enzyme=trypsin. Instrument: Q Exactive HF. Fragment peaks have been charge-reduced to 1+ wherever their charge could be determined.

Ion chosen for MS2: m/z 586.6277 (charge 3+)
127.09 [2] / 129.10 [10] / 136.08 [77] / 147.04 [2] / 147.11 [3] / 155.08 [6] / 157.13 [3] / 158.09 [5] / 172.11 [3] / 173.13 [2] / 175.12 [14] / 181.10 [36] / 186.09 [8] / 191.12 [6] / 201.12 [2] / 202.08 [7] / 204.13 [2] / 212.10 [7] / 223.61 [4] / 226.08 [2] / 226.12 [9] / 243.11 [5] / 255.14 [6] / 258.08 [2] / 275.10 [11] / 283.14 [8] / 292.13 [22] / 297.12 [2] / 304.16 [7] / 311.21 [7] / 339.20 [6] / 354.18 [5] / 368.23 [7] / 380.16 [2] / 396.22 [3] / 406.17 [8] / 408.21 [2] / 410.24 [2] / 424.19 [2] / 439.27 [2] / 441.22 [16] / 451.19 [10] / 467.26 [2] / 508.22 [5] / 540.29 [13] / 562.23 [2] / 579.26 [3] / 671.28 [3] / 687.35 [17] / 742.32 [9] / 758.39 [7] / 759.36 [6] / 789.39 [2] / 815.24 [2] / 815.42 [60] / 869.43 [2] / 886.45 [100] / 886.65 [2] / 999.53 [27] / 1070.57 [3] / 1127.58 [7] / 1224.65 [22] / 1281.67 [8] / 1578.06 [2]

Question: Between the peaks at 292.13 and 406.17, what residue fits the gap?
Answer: The match is asparagine (N): gap 114.04, residue mass 114.04.

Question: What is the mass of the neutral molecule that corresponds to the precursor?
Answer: 1756.861 Da, from (m/z − 1.00728) × 3.

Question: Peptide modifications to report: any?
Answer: No, there is none to report.

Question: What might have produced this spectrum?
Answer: YQNAGPGAIAGAFVHER
Confidence in the match: very high
Close rivals: n/a

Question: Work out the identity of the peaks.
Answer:
175.12,y1 +R
304.16,y2 +E
441.22,y3 +H
540.29,y4 +V
687.35,y5 +F
758.39,y6 +A
815.42,y7 +G
408.21,y7++
886.45,y8 +A
999.53,y9 +I
1070.57,y10 +A
1127.58,y11 +G
1224.65,y12 +P
1281.67,y13 +G
292.13,b2 +YQ
406.17,b3 +N
158.09,y1-NH3
424.19,y3-NH3
869.43,y8-NH3
789.39,y16-NH3++
275.10,b2-NH3
671.28,b7-NH3
742.32,b8-NH3
127.09,int(GP-CO)
155.08,int(GP)
186.09,int(NA)
212.10,int(GPG)
226.12,int(AGP)
243.11,int(QN)
283.14,int(AGPG)
339.20,int(PGAI)
410.24,int(PGAIA)
467.26,int(PGAIAG)
136.08,Y immonium

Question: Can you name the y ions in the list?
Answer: y1, y2, y3, y4, y5, y6, y7, y8, y9, y10, y11, y12 and y13.

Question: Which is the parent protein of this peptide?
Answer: Kynureninase (BNA5, A0A444RJG9), residues 299 to 315.

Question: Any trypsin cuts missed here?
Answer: None present.